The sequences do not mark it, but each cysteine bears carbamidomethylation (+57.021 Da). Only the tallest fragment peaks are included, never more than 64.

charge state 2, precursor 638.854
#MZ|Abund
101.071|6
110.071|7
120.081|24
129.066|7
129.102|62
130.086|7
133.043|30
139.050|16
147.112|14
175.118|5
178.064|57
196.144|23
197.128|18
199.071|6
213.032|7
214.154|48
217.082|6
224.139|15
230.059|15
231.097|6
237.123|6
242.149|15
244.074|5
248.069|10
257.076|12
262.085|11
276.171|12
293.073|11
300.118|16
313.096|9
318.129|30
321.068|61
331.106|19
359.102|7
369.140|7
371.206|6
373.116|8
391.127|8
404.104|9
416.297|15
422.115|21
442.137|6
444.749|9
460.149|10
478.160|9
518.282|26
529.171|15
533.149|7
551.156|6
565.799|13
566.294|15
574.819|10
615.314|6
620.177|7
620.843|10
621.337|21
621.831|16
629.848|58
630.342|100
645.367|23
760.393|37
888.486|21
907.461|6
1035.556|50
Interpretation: QIFKDNDRLK
Assignment confidence: high, 99%
Mods: none; Calculated mass: 1275.6935 Da; Explained intensity: 50%; From protein: 1-phosphatidylinositol 4,5-bisphosphate phosphodiesterase zeta-1 (PLCZ1, Q86YW0); Location: 42-51; Order taken from the database: N6-D7, R8-L9
Annotated peaks: prec-NH3 2+ at 630.342, y1-H2O at 129.102, prec-H2O 2+ at 629.848, y8 at 1035.556, a2 at 214.154, y6 at 760.393, y8 2+ at 518.282, Imm-F at 120.081, y5 at 645.367, y7 at 888.486, b2 at 242.149, b2-H2O at 224.139, y3 at 416.297, y1 at 147.112, b9 2+ at 565.799, internal-FK at 276.171, y9 2+ at 574.819, y7 2+ at 444.749, y1-NH3 at 130.086, a1 at 101.071, b5-NH3 at 615.314, b3-H2O at 371.206

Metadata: Taxonomy: Homo sapiens. The sample: material: ejaculated spermatozoa. The protease here was trypsin. Precursors were fragmented using HCD.